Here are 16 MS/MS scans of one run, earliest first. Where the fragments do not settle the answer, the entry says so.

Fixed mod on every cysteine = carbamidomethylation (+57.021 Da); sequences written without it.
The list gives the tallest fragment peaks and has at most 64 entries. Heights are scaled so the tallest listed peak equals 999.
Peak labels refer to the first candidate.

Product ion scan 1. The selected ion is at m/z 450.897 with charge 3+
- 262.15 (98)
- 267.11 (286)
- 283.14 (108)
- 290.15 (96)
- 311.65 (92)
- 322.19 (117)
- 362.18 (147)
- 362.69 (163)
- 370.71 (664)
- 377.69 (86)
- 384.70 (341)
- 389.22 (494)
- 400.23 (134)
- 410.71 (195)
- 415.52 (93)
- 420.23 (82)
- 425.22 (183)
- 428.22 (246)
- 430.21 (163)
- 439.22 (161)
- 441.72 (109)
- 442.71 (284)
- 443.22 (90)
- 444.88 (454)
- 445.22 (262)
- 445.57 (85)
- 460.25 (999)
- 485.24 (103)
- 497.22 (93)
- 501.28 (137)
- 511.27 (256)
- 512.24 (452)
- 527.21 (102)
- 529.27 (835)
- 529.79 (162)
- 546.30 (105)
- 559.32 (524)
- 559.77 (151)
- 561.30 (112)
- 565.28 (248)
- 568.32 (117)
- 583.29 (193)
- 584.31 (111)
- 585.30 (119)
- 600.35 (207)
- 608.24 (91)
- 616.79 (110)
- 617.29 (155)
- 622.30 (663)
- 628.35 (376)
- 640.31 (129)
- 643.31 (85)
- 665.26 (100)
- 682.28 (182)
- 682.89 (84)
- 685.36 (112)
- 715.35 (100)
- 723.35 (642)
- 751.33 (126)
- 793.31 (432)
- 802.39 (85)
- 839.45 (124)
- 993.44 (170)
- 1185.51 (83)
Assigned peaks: {"262.15": "y2", "425.22": "y3", "512.24": "y4", "583.29": "y5", "640.31": "y6", "723.35": "y7", "362.18": "y7^2", "428.22": "b4", "529.27": "b5", "628.35": "b6", "384.70": "b8^2", "839.45": "b9", "420.23": "b9^2", "565.28": "y5-H2O", "283.14": "y5-H2O^2", "622.30": "y6-H2O", "311.65": "y6-H2O^2", "511.27": "b5-H2O", "400.23": "a4", "501.28": "a5", "600.35": "a6", "445.22": "precursor-NH3^3"}
Match: ARAETVT(-h2o)GASYSR
How sure: high, 85%
Lower-ranked matches: anything else (very low, 15%)
Intensity explained: 42%
From protein: Rhs element Vgr family protein (MXAN_4800, Q1D312)
Location: 289-301

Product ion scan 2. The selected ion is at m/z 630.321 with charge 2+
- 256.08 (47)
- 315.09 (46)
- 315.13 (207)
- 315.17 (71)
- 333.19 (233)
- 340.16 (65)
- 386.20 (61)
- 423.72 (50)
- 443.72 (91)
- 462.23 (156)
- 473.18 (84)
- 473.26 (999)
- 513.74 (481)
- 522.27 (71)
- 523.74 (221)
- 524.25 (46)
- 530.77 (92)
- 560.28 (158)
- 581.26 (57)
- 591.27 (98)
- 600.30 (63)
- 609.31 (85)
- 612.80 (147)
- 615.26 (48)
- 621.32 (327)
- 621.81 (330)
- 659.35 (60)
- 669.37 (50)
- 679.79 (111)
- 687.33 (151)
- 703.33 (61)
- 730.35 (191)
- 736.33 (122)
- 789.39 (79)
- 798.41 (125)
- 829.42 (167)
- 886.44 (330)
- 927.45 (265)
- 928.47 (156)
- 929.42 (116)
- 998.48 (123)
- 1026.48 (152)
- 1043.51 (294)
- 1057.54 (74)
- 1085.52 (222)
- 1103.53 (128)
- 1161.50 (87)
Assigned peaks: {"333.19": "y3", "462.23": "y4", "591.27": "y5", "423.72": "y7^2", "473.26": "y8^2", "530.77": "y9^2", "315.13": "b3", "669.37": "b6", "798.41": "b7", "927.45": "b8", "998.48": "b9", "1085.52": "b10", "730.35": "y6-NH3", "829.42": "y7-NH3", "928.47": "y8-NH3", "1043.51": "y9-NH3", "522.27": "y9-NH3^2", "621.32": "precursor-H2O^2", "621.81": "precursor-NH3^2"}
Match: AQDVVREEASR
How sure: very high, 99%
Lower-ranked matches: none
Intensity explained: 56%
From protein: Small ribosomal subunit protein uS2 (rpsB, Q1D1H9)
Location: 79-89

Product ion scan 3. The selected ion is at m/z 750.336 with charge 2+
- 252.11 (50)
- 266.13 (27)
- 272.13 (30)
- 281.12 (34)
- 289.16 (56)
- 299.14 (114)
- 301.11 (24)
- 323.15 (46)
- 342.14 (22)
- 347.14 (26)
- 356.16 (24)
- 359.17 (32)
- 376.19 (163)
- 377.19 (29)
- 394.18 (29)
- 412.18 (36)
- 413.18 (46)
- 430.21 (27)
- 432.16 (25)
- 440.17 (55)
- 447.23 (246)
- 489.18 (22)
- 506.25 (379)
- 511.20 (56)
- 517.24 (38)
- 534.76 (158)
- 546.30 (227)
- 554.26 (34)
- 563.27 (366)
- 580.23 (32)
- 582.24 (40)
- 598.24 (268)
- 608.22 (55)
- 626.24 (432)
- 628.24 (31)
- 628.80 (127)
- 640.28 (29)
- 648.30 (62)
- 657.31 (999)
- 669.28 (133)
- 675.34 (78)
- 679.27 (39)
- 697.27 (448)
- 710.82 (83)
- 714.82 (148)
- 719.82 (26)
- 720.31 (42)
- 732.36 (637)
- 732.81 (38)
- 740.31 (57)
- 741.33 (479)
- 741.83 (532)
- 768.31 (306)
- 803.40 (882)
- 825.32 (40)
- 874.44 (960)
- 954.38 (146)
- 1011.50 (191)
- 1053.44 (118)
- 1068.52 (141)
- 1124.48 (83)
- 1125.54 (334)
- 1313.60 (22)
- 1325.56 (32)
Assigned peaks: {"289.16": "y2", "376.19": "y3", "447.23": "y4", "546.30": "y5", "675.34": "y6", "732.36": "y7", "803.40": "y8", "874.44": "y9", "1011.50": "y10", "506.25": "y10^2", "1068.52": "y11", "534.76": "y11^2", "1125.54": "y12", "563.27": "y12^2", "628.80": "y13^2", "1313.60": "y14", "657.31": "y14^2", "714.82": "y15^2", "432.16": "b5", "489.18": "b6", "626.24": "b7", "697.27": "b8", "768.31": "b9", "954.38": "b11", "1053.44": "b12", "1124.48": "b13", "1325.56": "b15", "272.13": "y2-NH3", "359.17": "y3-NH3", "430.21": "y4-NH3", "554.26": "y12-H2O^2", "648.30": "y14-H2O^2", "608.22": "b7-H2O", "598.24": "a7", "669.28": "a8", "740.31": "a9", "741.33": "precursor-H2O^2", "741.83": "precursor-NH3^2", "252.11": "int GGH", "266.13": "int GHA", "323.15": "int GGHA"}
Match: ADGMGGHAAGEVASNR
How sure: very high, 99%
Lower-ranked matches: none
Intensity explained: 91%
From protein: Protein phosphatase/cyclic nucleotide-binding domain protein (MXAN_4398, Q1D452)
Location: 36-51

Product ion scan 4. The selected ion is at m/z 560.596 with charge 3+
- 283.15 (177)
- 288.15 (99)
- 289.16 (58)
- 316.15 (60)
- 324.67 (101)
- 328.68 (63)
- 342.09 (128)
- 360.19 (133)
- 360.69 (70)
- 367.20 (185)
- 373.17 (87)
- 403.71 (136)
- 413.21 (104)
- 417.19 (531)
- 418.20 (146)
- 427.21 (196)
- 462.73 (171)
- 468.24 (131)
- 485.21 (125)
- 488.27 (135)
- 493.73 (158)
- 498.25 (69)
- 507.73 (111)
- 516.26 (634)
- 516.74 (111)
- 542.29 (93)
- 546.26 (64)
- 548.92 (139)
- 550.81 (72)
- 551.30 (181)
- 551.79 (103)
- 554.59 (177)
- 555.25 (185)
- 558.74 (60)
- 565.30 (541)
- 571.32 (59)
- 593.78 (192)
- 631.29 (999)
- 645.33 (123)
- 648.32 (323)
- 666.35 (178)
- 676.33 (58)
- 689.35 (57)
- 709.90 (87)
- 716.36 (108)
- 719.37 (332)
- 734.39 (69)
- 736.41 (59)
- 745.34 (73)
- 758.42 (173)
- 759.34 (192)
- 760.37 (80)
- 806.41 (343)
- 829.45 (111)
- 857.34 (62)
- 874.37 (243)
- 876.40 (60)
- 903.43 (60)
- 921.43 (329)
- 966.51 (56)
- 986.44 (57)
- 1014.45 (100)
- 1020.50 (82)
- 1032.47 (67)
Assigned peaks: {"367.20": "y3", "468.24": "y4", "565.30": "y5", "283.15": "y5^2", "666.35": "y6", "806.41": "y8", "403.71": "y8^2", "921.43": "y9", "288.15": "b2", "417.19": "b3", "516.26": "b4", "631.29": "b5", "316.15": "b5^2", "759.34": "b6", "874.37": "b7", "324.67": "y6-H2O^2", "719.37": "y7-H2O", "360.19": "y7-H2O^2", "903.43": "y9-H2O", "1032.47": "y10-NH3", "516.74": "y10-NH3^2", "498.25": "b4-H2O", "857.34": "b7-NH3", "488.27": "a4", "554.59": "precursor-H2O^3"}
Match: RMEVDQDS(-h2o)ATPTYGK
How sure: low, 60%
Lower-ranked matches: RMEVDQDSAT(-h2o)PTYGK (very low, 20%); anything else (very low, 20%)
Same sequence; the site is what is uncertain.

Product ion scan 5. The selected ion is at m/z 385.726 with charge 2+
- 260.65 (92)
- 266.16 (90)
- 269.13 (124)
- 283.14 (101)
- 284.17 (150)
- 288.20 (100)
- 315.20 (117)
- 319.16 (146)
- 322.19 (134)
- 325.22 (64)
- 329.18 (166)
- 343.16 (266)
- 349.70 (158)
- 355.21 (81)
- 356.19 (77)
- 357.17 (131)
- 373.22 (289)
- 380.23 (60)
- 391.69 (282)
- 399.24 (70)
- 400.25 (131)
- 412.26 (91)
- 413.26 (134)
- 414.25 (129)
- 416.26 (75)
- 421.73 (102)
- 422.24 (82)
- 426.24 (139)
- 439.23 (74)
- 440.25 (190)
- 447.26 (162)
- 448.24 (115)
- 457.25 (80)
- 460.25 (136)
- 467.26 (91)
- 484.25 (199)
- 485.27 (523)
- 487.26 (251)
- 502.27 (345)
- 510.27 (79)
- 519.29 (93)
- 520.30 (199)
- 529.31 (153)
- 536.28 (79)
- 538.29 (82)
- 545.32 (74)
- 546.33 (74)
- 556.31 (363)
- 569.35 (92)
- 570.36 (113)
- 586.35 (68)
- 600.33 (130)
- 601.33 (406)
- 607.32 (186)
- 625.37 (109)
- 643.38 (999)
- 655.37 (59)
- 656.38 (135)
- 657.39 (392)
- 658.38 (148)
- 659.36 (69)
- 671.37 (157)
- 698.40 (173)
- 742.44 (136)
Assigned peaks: {"315.20": "y3", "600.33": "y6", "671.37": "y7", "343.16": "b4", "655.37": "b7"}
Match: VAGDIKAP
How sure: moderate, 80%
Lower-ranked matches: anything else (very low, 20%)

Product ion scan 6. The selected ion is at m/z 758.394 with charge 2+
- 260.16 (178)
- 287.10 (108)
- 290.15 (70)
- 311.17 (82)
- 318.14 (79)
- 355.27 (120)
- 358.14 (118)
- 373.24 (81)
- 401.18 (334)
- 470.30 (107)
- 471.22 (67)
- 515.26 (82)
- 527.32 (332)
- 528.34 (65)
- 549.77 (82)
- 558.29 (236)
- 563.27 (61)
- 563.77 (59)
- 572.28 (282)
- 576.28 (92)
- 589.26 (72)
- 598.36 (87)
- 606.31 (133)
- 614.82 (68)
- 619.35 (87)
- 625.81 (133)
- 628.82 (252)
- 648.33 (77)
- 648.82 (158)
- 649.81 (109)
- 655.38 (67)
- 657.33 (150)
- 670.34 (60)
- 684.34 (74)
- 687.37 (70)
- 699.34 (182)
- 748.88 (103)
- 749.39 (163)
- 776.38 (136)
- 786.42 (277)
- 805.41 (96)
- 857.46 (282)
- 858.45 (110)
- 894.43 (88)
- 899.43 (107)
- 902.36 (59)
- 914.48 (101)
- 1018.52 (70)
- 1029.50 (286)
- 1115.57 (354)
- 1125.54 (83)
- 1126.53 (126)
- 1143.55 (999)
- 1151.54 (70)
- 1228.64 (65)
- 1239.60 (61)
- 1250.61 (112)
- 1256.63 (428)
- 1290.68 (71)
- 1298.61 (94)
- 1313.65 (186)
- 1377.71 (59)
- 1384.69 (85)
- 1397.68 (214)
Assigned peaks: {"260.16": "y3", "373.24": "y4", "355.27": "b3", "470.30": "b4", "598.36": "b5", "655.38": "b6", "786.42": "b7", "857.46": "b8", "914.48": "b9", "1029.50": "b10", "515.26": "b10^2", "1143.55": "b11", "572.28": "b11^2", "1256.63": "b12", "628.82": "b12^2", "1313.65": "b13", "657.33": "b13^2", "1384.69": "b14", "1125.54": "b11-H2O", "1126.53": "b11-NH3", "563.27": "b11-H2O^2", "563.77": "b11-NH3^2", "1239.60": "b12-NH3", "648.33": "b13-H2O^2", "648.82": "b13-NH3^2", "684.34": "b14-NH3^2", "1228.64": "a12", "749.39": "precursor-H2O^2", "287.10": "int GDN", "358.14": "int AGDN"}
Match: KLLDQGMAGDNIGAL
How sure: very high, 99%
Lower-ranked matches: none
Intensity explained: 56%

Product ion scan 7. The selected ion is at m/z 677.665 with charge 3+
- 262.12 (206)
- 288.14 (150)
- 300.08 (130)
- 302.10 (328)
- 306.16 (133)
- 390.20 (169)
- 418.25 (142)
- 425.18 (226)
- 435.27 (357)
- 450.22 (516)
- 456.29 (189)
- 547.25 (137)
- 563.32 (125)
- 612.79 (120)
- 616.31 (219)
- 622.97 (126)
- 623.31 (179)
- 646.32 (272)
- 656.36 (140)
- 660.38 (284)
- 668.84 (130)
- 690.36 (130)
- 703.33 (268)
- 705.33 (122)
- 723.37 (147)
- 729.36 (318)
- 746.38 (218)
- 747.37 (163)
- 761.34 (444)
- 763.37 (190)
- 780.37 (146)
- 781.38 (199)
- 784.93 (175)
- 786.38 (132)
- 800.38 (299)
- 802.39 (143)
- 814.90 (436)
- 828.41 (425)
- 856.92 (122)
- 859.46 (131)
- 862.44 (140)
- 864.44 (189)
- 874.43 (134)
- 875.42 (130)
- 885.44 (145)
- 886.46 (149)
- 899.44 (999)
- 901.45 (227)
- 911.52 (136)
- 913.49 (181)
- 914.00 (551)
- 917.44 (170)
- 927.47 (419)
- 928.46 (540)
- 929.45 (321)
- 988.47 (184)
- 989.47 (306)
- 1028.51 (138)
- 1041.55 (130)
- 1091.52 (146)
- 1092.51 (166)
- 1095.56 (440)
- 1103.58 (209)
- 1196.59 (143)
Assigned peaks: {"703.33": "y5", "802.39": "y6", "899.44": "y7", "450.22": "y7^2", "1095.56": "y9", "1196.59": "y10", "288.14": "b3"}
Match: VMGFGEGGVTPVPVDEHFR with an M+1 precursor
How sure: moderate, 80%
Lower-ranked matches: anything else (very low, 20%)

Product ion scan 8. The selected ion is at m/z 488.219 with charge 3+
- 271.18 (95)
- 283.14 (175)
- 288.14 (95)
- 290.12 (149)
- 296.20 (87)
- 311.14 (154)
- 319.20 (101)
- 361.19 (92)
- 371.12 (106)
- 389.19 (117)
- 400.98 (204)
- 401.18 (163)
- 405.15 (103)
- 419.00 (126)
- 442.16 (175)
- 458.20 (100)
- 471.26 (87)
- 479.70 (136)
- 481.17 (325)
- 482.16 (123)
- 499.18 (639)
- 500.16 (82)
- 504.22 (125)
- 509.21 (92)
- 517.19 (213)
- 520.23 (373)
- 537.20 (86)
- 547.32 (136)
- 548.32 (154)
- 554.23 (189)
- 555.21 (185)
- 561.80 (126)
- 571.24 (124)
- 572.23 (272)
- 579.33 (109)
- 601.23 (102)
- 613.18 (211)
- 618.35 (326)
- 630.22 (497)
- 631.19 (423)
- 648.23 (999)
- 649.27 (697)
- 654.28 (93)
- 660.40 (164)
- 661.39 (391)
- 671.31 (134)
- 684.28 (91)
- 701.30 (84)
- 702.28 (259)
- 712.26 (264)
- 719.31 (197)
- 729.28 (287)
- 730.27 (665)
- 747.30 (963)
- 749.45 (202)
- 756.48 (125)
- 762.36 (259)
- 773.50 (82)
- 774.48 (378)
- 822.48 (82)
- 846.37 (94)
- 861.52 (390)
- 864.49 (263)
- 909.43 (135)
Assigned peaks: {"520.23": "y4", "649.27": "y5", "762.36": "y6", "909.43": "y7", "554.23": "b5", "701.30": "b6"}
Match: GDAFYFIECNAR
How sure: moderate, 80%
Lower-ranked matches: anything else (very low, 20%)

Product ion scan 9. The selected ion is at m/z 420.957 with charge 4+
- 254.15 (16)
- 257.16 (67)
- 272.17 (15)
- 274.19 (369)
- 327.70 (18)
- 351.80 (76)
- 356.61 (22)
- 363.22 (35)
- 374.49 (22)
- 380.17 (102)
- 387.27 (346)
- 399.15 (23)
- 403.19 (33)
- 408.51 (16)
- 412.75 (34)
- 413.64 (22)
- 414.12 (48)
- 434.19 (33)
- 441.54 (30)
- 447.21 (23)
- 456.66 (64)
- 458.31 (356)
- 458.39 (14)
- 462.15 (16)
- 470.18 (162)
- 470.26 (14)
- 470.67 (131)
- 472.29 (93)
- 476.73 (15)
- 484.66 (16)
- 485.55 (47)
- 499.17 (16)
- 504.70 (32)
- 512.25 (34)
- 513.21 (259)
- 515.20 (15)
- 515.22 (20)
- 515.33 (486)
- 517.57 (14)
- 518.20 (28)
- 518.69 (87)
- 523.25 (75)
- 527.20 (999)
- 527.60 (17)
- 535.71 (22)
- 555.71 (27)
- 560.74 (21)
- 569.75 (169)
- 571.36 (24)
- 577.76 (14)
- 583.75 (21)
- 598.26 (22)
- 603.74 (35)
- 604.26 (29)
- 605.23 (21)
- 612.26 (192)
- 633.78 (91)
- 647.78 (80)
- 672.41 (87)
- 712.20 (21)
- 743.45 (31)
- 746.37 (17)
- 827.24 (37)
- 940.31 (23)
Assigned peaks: {"274.19": "y2", "387.27": "y3", "458.31": "y4", "515.33": "y5", "476.73": "y9^2", "512.25": "y10^2", "470.26": "b4", "257.16": "y2-NH3", "363.22": "y7-NH3^2"}
Match: LLDQGMAGDNIGALVR, carrying a calcium ion in place of two protons (+37.947 Da) at an undetermined site
How sure: high, 90%
Lower-ranked matches: none

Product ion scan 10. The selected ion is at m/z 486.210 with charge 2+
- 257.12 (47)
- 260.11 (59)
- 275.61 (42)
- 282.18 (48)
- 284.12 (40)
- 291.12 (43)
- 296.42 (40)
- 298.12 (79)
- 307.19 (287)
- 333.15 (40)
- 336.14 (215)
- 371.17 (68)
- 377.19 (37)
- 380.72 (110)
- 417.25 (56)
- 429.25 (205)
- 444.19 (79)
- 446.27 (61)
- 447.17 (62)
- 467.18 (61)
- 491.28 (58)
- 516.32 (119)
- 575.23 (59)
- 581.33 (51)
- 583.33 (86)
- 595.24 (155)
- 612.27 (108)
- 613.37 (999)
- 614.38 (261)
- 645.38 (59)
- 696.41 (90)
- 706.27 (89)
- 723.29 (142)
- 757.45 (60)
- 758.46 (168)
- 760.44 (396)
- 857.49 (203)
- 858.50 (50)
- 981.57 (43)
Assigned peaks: {"377.19": "y3", "336.14": "b3", "467.18": "b4", "595.24": "b5", "723.29": "b6", "706.27": "b6-NH3"}
Match: FGMMQQVM
How sure: moderate, 65%
Lower-ranked matches: anything else (very low, 35%)

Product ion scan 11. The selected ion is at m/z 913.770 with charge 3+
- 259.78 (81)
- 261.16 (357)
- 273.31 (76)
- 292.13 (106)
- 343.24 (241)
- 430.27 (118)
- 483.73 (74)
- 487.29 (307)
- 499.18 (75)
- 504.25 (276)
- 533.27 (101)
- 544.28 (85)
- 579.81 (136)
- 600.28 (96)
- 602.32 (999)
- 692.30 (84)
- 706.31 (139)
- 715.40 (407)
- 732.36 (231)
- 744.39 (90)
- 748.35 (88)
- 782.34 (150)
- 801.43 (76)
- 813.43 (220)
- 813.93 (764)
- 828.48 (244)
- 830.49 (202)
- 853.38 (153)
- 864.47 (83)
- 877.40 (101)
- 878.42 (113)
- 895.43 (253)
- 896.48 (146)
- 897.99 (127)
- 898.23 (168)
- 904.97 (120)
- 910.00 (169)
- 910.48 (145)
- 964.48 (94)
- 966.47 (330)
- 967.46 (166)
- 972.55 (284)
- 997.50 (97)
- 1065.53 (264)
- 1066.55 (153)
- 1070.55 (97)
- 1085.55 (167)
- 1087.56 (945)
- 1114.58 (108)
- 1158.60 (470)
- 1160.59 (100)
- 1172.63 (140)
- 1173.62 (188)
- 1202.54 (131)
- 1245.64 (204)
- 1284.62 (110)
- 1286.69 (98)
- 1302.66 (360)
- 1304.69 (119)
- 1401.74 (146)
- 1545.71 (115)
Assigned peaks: no ion series assigned
Match: no peptide assigned

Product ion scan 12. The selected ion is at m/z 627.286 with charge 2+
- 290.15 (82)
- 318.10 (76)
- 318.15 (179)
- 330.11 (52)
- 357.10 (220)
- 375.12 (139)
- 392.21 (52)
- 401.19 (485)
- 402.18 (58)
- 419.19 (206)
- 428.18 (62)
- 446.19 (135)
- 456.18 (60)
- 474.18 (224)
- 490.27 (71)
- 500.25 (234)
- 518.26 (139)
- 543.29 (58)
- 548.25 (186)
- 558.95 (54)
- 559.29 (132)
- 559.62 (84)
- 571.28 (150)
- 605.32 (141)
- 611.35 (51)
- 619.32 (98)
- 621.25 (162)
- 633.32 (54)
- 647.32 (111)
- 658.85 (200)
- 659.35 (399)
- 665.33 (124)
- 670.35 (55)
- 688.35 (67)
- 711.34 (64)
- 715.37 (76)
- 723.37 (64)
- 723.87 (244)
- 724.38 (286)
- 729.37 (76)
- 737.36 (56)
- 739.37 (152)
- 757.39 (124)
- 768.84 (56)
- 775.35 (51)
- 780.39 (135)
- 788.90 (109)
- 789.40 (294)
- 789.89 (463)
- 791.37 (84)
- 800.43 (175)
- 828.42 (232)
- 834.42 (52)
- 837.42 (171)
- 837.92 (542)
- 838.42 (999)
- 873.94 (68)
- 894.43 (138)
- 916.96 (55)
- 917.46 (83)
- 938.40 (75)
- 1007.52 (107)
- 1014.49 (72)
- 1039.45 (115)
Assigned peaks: {"633.32": "y6", "780.39": "y7", "318.10": "b3", "375.12": "b4", "474.18": "b5", "621.25": "b6", "938.40": "b9", "1039.45": "b10", "518.26": "y5-H2O", "357.10": "b4-H2O", "456.18": "b5-H2O", "446.19": "a5"}
Match: DDSGVFPGYTVP
How sure: moderate, 80%
Lower-ranked matches: anything else (very low, 20%)

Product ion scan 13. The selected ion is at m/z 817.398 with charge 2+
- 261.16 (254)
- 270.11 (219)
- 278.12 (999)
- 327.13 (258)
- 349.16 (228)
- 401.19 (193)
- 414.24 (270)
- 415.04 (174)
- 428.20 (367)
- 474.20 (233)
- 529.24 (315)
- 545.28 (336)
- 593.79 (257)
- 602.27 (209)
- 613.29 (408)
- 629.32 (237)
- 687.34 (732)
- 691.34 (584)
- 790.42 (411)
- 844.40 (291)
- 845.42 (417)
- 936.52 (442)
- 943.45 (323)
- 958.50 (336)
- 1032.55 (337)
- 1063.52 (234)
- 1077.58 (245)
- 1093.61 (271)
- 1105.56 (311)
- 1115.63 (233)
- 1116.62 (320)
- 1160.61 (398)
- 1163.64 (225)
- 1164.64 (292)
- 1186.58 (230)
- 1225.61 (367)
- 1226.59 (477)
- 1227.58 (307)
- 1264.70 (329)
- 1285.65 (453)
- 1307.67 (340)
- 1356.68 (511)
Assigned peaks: {"278.12": "y2", "349.16": "y3", "691.34": "y6", "790.42": "y7", "1032.55": "y9", "1160.61": "y10", "1307.67": "y11", "327.13": "b3", "474.20": "b4", "602.27": "b5", "943.45": "b8", "1186.58": "b10", "593.79": "b10^2", "1285.65": "b11", "1356.68": "b12", "414.24": "int KDVA"}
Match: NPDFQELVKDVAMQ
How sure: very high, 99%
Lower-ranked matches: none
Intensity explained: 42%
From protein: Elongation factor Ts (tsf, Q1D1I0)
Location: 87-100

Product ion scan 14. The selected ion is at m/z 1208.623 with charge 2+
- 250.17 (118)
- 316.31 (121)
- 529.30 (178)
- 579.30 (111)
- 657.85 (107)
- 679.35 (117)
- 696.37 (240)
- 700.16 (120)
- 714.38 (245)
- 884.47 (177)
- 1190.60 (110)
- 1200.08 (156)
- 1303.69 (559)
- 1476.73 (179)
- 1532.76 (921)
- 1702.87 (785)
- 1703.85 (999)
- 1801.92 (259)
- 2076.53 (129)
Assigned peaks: {"1303.69": "y12", "1532.76": "y15", "1702.87": "y17", "1801.92": "y18", "714.38": "b8", "884.47": "b10", "696.37": "b8-H2O"}
Match: GLGQSTAVGIGGDPVNGTDFVDVLK
How sure: low, 60%
Lower-ranked matches: anything else (low, 40%)

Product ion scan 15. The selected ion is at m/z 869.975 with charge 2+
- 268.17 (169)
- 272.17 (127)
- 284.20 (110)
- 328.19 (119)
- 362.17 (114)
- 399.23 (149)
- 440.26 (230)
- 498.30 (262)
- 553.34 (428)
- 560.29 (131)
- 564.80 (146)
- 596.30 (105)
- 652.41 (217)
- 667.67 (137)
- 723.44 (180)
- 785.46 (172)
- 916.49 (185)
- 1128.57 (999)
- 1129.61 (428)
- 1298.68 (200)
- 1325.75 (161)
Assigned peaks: {"785.46": "y7", "916.49": "y8", "1128.57": "y10", "564.80": "y10^2", "1298.68": "y12", "328.19": "b3", "498.30": "b5", "284.20": "int LGL", "399.23": "int LDLG"}
Match: VLDLGLPDMPGTELIR
How sure: high, 90%
Lower-ranked matches: none
Intensity explained: 49%
From protein: histidine kinase (MXAN_0712, Q1DEE3)
Location: 1734-1749

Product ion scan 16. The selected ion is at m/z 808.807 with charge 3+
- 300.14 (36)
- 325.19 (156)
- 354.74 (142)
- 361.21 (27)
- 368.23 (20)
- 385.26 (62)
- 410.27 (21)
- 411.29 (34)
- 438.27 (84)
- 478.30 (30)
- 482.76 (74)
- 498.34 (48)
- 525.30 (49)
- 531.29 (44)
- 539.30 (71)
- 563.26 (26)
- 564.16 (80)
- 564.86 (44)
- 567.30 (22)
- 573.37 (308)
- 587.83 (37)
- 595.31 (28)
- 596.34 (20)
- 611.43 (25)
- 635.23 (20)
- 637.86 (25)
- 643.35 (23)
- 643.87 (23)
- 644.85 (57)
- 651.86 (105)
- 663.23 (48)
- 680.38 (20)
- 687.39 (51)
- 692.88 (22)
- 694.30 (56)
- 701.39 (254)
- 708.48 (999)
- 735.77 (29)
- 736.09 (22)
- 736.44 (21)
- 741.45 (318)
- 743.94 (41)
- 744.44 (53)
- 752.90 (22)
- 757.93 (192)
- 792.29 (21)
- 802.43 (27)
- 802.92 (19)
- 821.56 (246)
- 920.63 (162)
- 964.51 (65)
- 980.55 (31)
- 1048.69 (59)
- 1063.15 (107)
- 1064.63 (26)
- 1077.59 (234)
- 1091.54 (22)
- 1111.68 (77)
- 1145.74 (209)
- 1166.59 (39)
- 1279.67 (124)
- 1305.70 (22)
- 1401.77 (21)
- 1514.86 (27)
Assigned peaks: {"385.26": "y3", "498.34": "y4", "611.43": "y5", "708.48": "y6", "354.74": "y6^2", "821.56": "y7", "411.29": "y7^2", "920.63": "y8", "1048.69": "y9", "1145.74": "y10", "573.37": "y10^2", "1063.15": "y19^2", "1111.68": "y20^2", "741.45": "y20^3", "300.14": "b3", "567.30": "b6", "680.38": "b7", "1166.59": "b11", "1279.67": "b12", "752.90": "b14^2", "802.43": "b15^2", "368.23": "y3-NH3", "564.86": "y10-NH3^2", "539.30": "a6", "325.19": "int PQV", "438.27": "int IPQV", "478.30": "int PPGLI"}
Match: MAPPGLINKEDIPQVLPILPLR
How sure: very high, 99%
Lower-ranked matches: none
Intensity explained: 64%

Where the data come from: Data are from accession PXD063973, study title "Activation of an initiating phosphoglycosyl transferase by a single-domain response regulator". The sample is from Myxococcus xanthus DK 1622. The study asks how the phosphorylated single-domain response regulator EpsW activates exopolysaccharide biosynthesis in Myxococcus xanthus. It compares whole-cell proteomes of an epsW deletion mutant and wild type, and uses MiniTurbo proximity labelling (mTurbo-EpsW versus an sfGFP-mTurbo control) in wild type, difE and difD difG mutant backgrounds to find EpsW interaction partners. Conditions of this sample: strain: DK1622 background; material: cells. The proteins had been digested by trypsin. Mass spectrometer: Orbitrap Exploris 480. Fragmentation method: HCD.